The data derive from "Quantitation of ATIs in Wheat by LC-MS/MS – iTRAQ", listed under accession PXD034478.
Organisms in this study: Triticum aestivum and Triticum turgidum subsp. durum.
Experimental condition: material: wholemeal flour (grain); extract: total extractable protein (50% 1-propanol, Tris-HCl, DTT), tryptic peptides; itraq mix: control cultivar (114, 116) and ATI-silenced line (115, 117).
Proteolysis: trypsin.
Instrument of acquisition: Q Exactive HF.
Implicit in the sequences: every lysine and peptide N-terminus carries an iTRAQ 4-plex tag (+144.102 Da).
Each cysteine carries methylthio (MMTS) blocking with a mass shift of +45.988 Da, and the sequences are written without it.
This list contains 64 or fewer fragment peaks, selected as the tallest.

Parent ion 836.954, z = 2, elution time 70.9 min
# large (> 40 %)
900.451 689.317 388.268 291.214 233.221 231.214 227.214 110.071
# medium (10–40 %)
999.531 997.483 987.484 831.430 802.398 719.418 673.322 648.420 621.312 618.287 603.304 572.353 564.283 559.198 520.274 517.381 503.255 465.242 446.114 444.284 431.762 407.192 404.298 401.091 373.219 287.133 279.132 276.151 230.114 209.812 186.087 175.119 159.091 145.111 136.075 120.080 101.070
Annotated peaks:
291.214: y1 +K
388.268: y2 +P
572.353: y4 +PS
719.418: y5 +F
276.151: b1 +M
407.192: b2 +M
520.274: b3 +L
621.312: b4 +T
603.304: b4-H2O
120.080: immonium F
145.111: whole tag
Top candidate: MMLTFSVFPSPK [very high, 99%]
Formula: C73[13C]6H125N15[15N]2O18S2
Calculated mass: 1671.8972 Da
Bonds covered: 8 of 11
Order taken from the database: F5-V7, P9-S10